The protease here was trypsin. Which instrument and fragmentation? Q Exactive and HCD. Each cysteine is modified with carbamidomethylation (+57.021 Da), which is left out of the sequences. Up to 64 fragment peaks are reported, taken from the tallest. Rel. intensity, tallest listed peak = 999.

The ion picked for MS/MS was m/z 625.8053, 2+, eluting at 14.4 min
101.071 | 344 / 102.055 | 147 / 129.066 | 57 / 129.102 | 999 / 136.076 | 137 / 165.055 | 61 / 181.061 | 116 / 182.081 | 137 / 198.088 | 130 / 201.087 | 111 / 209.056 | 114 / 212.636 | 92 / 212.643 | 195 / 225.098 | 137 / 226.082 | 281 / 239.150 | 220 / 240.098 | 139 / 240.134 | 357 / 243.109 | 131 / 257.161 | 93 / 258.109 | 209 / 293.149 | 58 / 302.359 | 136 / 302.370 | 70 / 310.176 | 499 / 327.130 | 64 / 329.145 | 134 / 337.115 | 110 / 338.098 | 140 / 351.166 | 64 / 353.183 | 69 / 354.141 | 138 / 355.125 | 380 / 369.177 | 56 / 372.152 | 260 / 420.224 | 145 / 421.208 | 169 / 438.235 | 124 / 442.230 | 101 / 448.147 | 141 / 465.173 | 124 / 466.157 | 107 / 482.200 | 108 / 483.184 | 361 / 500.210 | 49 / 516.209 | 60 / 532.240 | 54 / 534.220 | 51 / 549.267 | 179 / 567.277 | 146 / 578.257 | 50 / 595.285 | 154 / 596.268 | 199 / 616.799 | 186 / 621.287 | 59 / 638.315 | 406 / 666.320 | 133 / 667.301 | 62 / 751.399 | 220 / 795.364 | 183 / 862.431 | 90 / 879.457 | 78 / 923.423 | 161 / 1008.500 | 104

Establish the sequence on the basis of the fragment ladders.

The 2+ precursor at m/z 625.8053 corresponds to a neutral mass of 1249.596 Da.

y fragments, read from the C-terminus, starting with one water and one proton (19.018):
y1 182.081: +163.063 = Y
y2 310.176: +128.095 = K
y3 438.235: +128.059 = Q
y4 567.277: +129.042 = E
y5 638.315: +71.038 = A
y6 751.399: +113.084 = L/I
y7 879.457: +128.058 = Q
y8 1008.500: +129.043 = E
Last y ion to MH+: 242.10 = a gap that fits N + Q (order open)

b-ion series, N-terminus onward, starting at 1.007 (a proton):
b2 243.109: +242.102 = a gap that fits N + Q (order open)
b3 372.152: +129.043 = E
b4 500.210: +128.058 = Q

Combined: [242.102]EQLAEQKY. These steps give only the mass of each gap. Mass does not tell L from I, so L stands for either.

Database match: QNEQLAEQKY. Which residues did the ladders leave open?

242.102: QN, 242.102 by calculation
Calculated mass 1249.594 Da; observed 1249.596 Da.

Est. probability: 99%
Peaks accounted for: 182.08 [y1]; 310.18 [y2]; 438.24 [y3]; 567.28 [y4]; 638.32 [y5]; 751.40 [y6]; 879.46 [y7]; 1008.50 [y8]; 243.11 [b2]; 372.15 [b3]; 500.21 [b4]; 293.15 [y2-NH3]; 420.22 [y3-H2O]; 421.21 [y3-NH3]; 549.27 [y4-H2O]; 621.29 [y5-NH3]; 862.43 [y7-NH3]; 225.10 [b2-H2O]; 226.08 [b2-NH3]; 354.14 [b3-H2O]; 355.13 [b3-NH3]; 482.20 [b4-H2O]; 483.18 [b4-NH3]; 595.29 [b5-H2O]; 596.27 [b5-NH3]; 666.32 [b6-H2O]; 667.30 [b6-NH3]; 795.36 [b7-H2O]; 923.42 [b8-H2O]; 101.07 [a1]; 616.80 [precursor-H2O(2+)]; 201.09 [internal AE]; 240.10 [internal EQ-H2O]; 257.16 [internal QK]; 258.11 [internal EQ]; 329.15 [internal AEQ]; 442.23 [internal EQLA]; 102.06 [immonium E]; 136.08 [immonium Y]